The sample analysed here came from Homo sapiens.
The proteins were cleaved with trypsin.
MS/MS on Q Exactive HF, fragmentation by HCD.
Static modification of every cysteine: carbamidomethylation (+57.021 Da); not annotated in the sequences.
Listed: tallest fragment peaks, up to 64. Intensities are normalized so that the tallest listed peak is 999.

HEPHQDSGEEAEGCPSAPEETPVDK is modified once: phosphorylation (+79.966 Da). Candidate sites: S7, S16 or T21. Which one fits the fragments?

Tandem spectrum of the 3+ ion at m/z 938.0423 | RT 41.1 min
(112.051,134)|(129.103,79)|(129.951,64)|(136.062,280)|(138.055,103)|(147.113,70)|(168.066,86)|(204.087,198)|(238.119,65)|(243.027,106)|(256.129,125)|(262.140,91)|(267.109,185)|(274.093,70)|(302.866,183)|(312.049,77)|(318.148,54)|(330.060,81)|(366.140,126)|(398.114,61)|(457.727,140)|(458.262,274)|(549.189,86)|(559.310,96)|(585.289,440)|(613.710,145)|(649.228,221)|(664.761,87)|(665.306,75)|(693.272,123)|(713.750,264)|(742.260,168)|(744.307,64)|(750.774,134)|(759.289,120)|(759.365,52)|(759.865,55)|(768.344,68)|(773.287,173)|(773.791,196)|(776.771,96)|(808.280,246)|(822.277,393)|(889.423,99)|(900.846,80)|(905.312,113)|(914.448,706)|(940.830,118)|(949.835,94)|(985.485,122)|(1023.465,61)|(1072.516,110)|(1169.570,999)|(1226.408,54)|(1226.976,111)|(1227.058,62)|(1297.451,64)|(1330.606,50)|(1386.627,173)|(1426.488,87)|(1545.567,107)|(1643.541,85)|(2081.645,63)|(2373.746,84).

The modification sits at S7, so the peptide is HEPHQDS[Phospho]GEEAEGCPSAPEETPVDK. S7 fits y11++ at 585.289, b14++ at 822.277 and y11 at 1169.570; the alternative, S16, fails to. A fit to y11++ at 585.289, y8 at 914.448 and y11 at 1169.570 is obtained with S7 and not with T21.

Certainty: confident
Ions assigned: 129.103 is y1-H2O, 147.113 is y1, 238.119 is internal PSA-H2O, 256.129 is internal PSA, 262.140 is y2, 267.109 is b2, 457.727 is y8++, 458.262 is y4, 549.189 is b9++, 559.310 is y5, 585.289 is y11++, 613.710 is b10++, 649.228 is b11++, 664.761 is b12-H3PO4++, 665.306 is y12++, 693.272 is b13-H3PO4++, 713.750 is b12++, 742.260 is b13++, 744.307 is b6, 773.287 is b14-H3PO4++, 773.791 is b14-H3PO4++ 13C, 822.277 is b14++, 900.846 is b17-H3PO4++, 905.312 is b16-H2O++, 914.448 is y8, 940.830 is b17-H2O++, 949.835 is b17++, 985.485 is y9, 1072.516 is y10, 1169.570 is y11, 1226.408 is b10, 1297.451 is b11, 1386.627 is y13, 1426.488 is b12, 1545.567 is b14-H3PO4, 1643.541 is b14